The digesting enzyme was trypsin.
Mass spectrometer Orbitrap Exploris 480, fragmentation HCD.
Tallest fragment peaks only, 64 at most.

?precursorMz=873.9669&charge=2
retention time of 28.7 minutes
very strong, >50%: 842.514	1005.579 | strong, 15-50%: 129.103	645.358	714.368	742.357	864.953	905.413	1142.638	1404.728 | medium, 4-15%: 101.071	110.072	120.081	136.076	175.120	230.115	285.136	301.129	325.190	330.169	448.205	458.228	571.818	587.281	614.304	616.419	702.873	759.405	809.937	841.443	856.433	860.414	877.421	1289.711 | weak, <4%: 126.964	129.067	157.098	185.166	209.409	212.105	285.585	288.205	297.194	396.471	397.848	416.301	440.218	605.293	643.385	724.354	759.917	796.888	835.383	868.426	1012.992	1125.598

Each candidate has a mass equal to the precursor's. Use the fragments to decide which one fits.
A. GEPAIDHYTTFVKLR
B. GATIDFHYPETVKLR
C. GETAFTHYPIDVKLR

The peptide is GATIDFHYPETVKLR (B). Matched b and y ions by option: 3 for A, 20 for B and 3 for C.

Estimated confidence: 99%
Ion assignments: y7 at 842.51, y8 at 1005.58, y9 at 1142.64, b8 at 905.41, b7 at 742.36, y10++ at 645.36, y11 at 1404.73, p-H2O++ at 864.95, b3 at 230.12, imm(H) at 110.07, y13++ at 809.94, y1 at 175.12, y11++ at 702.87, y10 at 1289.71, a8 at 877.42, y9++ at 571.82, y5 at 616.42, b5 at 458.23, internal FH at 285.14, imm(F) at 120.08, imm(Y) at 136.08, b6-H2O at 587.28, y12++ at 759.41, b4-H2O at 325.19, internal TID at 330.17, a2 at 101.07, internal HY at 301.13, b3-H2O at 212.11, b6 at 605.29, b5-H2O at 440.22, y2 at 288.21, b7-H2O at 724.35, y3 at 416.30, b2 at 129.07